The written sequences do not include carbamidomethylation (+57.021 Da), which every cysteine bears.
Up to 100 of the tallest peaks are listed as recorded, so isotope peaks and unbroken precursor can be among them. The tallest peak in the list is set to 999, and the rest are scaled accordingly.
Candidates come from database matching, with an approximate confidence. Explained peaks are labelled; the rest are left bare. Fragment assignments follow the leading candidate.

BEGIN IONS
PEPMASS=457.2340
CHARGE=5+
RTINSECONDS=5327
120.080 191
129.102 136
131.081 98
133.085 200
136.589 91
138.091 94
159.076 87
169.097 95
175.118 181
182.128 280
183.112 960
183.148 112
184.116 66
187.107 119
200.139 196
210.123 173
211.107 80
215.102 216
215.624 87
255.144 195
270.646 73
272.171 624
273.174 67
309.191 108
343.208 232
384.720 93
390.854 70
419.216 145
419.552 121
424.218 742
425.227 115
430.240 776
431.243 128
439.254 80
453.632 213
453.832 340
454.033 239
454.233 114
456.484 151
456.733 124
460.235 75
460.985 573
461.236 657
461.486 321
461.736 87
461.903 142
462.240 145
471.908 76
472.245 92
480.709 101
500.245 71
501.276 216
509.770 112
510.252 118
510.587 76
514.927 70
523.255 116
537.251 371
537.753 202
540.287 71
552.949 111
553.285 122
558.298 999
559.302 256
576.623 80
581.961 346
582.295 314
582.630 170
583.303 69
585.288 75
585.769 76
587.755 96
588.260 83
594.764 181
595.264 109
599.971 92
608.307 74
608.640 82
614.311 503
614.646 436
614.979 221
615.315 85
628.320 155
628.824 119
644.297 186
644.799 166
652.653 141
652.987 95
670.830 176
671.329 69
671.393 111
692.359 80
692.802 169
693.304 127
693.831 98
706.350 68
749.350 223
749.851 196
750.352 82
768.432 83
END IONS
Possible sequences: no reliable match

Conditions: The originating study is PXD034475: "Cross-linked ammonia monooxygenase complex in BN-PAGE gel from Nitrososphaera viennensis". Sample species: Nitrososphaera viennensis EN76. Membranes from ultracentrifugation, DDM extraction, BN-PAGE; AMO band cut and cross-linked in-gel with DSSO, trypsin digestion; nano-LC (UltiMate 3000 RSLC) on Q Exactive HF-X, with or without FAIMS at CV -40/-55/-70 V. The sample: strain: EN76; material: membrane protein complex (ammonia monooxygenase band); treatment: DSSO cross-linking; medium: freshwater medium with ammonium chloride and pyruvate, continuous culture; extract: DDM membrane extract, BN-PAGE band 7. Digested with trypsin. Tandem mass spectra were obtained by HCD.